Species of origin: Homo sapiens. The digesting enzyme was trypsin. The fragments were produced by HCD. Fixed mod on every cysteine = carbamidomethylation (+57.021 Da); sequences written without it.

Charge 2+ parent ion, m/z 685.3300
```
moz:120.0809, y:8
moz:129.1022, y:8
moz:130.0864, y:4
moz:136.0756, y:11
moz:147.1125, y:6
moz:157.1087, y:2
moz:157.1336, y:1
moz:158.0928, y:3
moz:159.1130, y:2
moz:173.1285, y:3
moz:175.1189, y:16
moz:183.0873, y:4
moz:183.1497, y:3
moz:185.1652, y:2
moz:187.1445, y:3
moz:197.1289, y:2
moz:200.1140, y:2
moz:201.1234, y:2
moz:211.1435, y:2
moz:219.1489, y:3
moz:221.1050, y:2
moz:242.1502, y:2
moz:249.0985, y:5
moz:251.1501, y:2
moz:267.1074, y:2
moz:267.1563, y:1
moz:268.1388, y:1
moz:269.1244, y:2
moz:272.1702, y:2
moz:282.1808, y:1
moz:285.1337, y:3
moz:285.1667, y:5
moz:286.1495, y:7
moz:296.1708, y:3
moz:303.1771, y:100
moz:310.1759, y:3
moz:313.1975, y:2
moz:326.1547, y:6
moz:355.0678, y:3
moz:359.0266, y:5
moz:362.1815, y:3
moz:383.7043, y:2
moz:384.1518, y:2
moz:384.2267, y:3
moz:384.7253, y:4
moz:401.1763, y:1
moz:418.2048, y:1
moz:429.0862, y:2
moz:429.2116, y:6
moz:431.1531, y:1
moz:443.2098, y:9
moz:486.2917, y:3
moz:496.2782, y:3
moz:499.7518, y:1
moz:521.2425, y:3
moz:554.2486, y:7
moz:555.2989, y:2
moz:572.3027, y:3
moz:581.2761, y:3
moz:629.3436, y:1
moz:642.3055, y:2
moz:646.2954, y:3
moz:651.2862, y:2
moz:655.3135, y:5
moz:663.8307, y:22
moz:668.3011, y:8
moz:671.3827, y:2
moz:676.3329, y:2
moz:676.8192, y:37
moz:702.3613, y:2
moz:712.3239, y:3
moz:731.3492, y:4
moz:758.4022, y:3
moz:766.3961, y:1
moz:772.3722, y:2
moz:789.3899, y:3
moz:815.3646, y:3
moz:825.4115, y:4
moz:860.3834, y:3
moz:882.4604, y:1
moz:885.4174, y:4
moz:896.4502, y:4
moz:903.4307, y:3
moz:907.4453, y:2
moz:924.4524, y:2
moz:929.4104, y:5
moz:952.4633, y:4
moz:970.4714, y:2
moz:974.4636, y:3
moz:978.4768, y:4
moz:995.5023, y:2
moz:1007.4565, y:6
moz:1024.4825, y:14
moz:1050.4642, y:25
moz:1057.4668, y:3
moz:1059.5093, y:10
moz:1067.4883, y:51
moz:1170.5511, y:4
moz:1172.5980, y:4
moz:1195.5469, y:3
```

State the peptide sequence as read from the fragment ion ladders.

Precursor m/z 685.3300, charge 2+, neutral mass 1368.645 Da.

y ladder, read from the C-terminal end, beginning with water plus a proton (19.018):
y1 175.1189: +156.1011 = R
y2 303.1771: +128.0582 = Q
y3 418.2048: +115.0277 = D
y5 668.3011: +250.0963 = a gap that could be S + Y
y6 815.3646: +147.0635 = F
y7 929.4104: +114.0458 = N
y8 1057.4668: +128.0564 = Q
y9 1170.5511: +113.0843 = L/I
Remaining mass between the last y ion and MH+: 199.10 = a gap that could be A + Q

From a start of one proton (1.007), the b ions read from the N-terminal end:
b? 200.1140: +199.1067 = a gap that could be A + Q
b? 313.1975: +113.0835 = L/I
b? 555.2989: +242.1014 = a gap that could be N + Q
b? 702.3613: +147.0624 = F
b? 952.4633: +250.1020 = a gap that could be S + Y
b? 1067.4883: +115.0250 = D
b? 1195.5469: +128.0586 = Q
The gap from the last b ion to the whole peptide (MH+, less water) is 156.10, which corresponds to R

Partial sequence: [199.1067]LQNF[250.1020]DQR. I and L are not distinguished.

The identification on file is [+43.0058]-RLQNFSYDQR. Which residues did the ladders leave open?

[+43.0058]-R accounts for the 199.1067 gap (calc. 199.107).
SY accounts for the 250.1020 gap (calc. 250.095).
Peptide mass: 1368.653 Da (calculated).

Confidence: secure
Fragment matches: 175.1189 is y1 +R; 303.1771 is y2 +Q; 418.2048 is y3 +D; 668.3011 is y5 +SY; 815.3646 is y6 +F; 929.4104 is y7 +N; 1057.4668 is y8 +Q; 1170.5511 is y9 +L; 200.1140 is b1 +[+43.0058]-R; 313.1975 is b2 +L; 555.2989 is b4 +QN; 702.3613 is b5 +F; 952.4633 is b7 +SY; 1067.4883 is b8 +D; 1195.5469 is b9 +Q; 157.1087 is y1-H2O; 158.0928 is y1-NH3; 285.1667 is y2-H2O; 286.1495 is y2-NH3; 401.1763 is y3-NH3; 296.1708 is b2-NH3; 772.3722 is b6-NH3; 1050.4642 is b8-NH3; 676.3329 is precursor-H2O^2; 676.8192 is precursor-NH3^2; 242.1502 is int(LQ); 120.0809 is imm F; 136.0756 is imm Y